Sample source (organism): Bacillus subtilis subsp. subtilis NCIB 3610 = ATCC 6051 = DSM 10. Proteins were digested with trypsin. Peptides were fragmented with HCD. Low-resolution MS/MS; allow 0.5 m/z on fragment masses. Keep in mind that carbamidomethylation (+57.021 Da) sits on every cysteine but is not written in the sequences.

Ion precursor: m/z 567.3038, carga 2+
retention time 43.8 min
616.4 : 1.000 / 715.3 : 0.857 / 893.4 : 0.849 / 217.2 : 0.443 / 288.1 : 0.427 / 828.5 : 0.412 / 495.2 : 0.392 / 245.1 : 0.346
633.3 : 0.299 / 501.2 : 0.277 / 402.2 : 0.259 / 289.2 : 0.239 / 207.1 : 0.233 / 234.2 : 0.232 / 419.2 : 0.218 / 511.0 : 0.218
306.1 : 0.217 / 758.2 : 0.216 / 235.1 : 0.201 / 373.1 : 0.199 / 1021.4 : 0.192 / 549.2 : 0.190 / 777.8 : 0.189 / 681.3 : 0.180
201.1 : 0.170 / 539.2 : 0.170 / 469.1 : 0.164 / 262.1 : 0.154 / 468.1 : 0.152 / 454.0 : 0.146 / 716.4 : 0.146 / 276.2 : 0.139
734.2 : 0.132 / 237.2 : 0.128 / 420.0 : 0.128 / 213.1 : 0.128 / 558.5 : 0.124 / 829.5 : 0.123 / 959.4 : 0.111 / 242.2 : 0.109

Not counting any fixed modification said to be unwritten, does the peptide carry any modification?
Negative.

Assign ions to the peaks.
y3 (289.2), y4 (402.2), y5 (501.2), y6 (616.4), y7 (715.3), y8 (828.5), b3 (306.1), b4 (419.2), b6 (633.3), b3-H2O (288.1), b10 or y9 (959.4), prec-H2O++ (558.5), y7 isotope (716.4), y8 isotope (829.5)

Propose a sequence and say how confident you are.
{"SSMLVDVIGGR": "very high"}

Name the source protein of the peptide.
2-dehydropantoate 2-reductase (panE, O34661), residues 245 to 255.

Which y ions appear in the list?
y3, y4, y5, y6, y7 and y8.

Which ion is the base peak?
m/z 616.4 represents y6, namely the last 6 residues (DVIGGR), charge 1+.

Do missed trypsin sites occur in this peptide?
No site was missed.